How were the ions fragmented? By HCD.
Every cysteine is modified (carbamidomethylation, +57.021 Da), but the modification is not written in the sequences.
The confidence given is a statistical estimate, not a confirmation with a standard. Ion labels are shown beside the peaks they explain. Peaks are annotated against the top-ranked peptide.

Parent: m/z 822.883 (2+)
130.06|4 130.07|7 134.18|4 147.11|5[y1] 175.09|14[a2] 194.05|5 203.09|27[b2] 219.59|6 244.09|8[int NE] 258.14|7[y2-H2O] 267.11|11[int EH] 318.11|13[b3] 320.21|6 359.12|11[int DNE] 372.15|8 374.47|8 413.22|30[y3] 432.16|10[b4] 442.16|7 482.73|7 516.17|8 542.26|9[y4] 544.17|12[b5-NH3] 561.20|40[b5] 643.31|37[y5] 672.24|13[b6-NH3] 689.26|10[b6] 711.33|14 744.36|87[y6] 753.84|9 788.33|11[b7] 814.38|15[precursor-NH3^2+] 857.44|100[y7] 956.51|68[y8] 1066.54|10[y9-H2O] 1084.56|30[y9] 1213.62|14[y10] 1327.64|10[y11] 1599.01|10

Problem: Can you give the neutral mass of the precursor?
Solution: 1643.751 Da. Working: subtract the proton mass 1.00728 from the m/z, then multiply by 2.

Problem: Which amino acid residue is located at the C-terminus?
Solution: K (lysine).

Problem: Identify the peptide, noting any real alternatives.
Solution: MADNEQVLTTEHEK
Conf.: firm

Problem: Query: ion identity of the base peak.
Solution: m/z 857.44 is identified as y7, representing the last 7 residues (LTTEHEK), charge 1+.

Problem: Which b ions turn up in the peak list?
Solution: b2, b3, b4, b5, b6 and b7.

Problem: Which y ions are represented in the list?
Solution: y1, y3, y4, y5, y6, y7, y8, y9, y10 and y11.

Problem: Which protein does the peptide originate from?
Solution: Probable splicing factor YJU2B (YJU2B, P13994), residues 124 to 137.